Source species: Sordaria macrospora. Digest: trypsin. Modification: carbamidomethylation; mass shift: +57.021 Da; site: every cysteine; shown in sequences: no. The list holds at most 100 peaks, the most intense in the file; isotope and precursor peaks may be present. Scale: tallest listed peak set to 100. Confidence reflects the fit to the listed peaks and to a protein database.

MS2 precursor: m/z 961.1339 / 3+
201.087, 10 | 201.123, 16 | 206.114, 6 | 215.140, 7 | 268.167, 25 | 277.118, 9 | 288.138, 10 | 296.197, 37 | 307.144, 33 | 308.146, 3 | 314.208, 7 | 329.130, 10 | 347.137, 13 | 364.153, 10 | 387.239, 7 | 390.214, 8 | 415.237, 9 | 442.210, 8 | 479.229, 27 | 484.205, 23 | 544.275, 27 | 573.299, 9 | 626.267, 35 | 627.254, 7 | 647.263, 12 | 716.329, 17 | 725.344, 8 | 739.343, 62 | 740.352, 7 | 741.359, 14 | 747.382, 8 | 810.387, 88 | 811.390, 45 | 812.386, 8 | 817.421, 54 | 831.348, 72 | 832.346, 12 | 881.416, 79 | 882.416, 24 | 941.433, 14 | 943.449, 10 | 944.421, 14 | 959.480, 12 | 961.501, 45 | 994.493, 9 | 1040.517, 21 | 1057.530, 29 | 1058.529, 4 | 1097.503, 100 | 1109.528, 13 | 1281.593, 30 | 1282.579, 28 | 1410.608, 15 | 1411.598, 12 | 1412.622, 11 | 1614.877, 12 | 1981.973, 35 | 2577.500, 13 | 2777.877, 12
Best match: MNTLLANAEVPGLFEGDDLAALM[Oxidation]TACK
Certainty: firm, 99%
Mods: oxidation on M23; Formula: C123H201N31O42S3; Precursor mass error: +3.2 ppm; Matched intensity: 56%; Backbone bonds with an ion: 13 of 26; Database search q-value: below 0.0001; Source protein: Dynein heavy chain, cytoplasmic (SMACR_00761, A0A8S9A2I0); Species: Sordaria macrospora; Order not shown by the fragments: M1-T3, A6-V10, P11-F14, G16-D17, T24-A25, C26-K27
Identified fragments:
* 201.087 = internal-AE
* 215.140 = internal-TL
* 268.167 = internal-PGL
* 277.118 = internal-FE
* 307.144 = y2
* 308.146 = y2 13C
* 329.130 = b3-H2O
* 347.137 = b3
* 442.210 = b4-H2O
* 479.229 = y4
* 544.275 = internal-PGLFE
* 573.299 = b5
* 626.267 = y5
* 739.343 = y6
* 740.352 = y6 13C
* 741.359 = b7-NH3
* 810.387 = y7
* 811.390 = y7 13C
* 812.386 = y7 13C2
* 817.421 = y8-CH4SO
* 881.416 = y8
* 882.416 = y8 13C
* 941.433 = b9-NH3
* 994.493 = y9
* 1040.517 = b10-NH3
* 1057.530 = b10
* 1058.529 = b10 13C
* 1109.528 = y10
* 1281.593 = y12
* 1410.608 = y13